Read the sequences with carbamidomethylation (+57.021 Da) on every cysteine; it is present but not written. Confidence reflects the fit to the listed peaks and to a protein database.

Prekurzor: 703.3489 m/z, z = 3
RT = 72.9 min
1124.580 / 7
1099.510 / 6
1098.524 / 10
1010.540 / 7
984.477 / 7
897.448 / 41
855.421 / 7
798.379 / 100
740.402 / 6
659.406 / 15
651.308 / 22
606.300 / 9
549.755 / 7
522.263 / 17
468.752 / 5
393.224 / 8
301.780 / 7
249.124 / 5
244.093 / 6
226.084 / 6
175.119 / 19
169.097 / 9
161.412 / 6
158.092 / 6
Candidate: PAKESVQDENLVFEEFAR 99%
Calculated mass: 2107.0222 Da
Explained intensity: 85%
Source protein: S-arrestin (Sag, P20443)
Location: 364-381
Protein's organism: Mus musculus
Cleavage: one end was not made by the enzyme
Peak labels: 158.09 y1-NH3, 169.10 b2, 175.12 y1, 244.09 internal QD, 393.22 y3, 522.26 y4, 549.76 b10++, 606.30 b11++, 651.31 y5, 740.40 b7, 798.38 y6, 855.42 b8, 897.45 y7, 984.48 b9, 1010.54 y8, 1098.52 b10, 1124.58 y9

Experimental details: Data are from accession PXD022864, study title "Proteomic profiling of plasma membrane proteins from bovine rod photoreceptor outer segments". Species in the dataset: Bos taurus and Mus musculus. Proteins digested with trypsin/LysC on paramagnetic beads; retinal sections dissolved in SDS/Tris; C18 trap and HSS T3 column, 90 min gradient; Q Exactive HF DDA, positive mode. Experimental condition: material: retina serial section; section number: 3. Proteolytic enzyme: trypsin. Acquired on Q Exactive HF with HCD.